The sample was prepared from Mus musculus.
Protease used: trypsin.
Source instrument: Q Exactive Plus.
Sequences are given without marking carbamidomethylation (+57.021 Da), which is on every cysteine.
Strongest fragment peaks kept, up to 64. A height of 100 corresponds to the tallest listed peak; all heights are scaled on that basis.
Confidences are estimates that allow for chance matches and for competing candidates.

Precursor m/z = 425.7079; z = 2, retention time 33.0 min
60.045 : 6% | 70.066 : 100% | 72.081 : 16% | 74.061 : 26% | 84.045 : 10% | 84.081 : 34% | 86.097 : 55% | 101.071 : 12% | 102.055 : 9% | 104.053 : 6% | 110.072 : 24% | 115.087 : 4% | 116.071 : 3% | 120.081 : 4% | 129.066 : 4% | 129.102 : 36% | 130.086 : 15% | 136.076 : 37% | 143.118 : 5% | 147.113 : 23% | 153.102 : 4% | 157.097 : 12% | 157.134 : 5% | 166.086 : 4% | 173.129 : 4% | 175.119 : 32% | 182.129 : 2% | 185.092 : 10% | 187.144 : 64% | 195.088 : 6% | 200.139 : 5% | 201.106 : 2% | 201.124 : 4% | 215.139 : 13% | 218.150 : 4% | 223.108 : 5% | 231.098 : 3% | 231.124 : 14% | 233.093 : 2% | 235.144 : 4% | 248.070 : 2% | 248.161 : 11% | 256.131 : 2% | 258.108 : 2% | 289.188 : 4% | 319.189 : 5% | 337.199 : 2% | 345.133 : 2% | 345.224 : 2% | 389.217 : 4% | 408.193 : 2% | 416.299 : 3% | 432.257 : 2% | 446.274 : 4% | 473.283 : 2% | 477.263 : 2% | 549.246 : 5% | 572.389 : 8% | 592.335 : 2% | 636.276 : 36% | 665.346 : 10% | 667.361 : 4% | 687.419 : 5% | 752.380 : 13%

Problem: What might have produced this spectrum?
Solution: TLSCVDR
Chance of being right: 0.90
Close rivals: n/a

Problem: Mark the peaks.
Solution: 60.045 [immonium S], 72.081 [immonium V], 74.061 [a1], 86.097 [immonium L/I], 175.119 [y1], 187.144 [a2], 215.139 [b2], 389.217 [y3], 549.246 [y4], 636.276 [y5]

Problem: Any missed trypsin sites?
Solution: No.

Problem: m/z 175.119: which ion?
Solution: What appears at m/z 175.119 is y1, namely the last residue (R), charge 1+.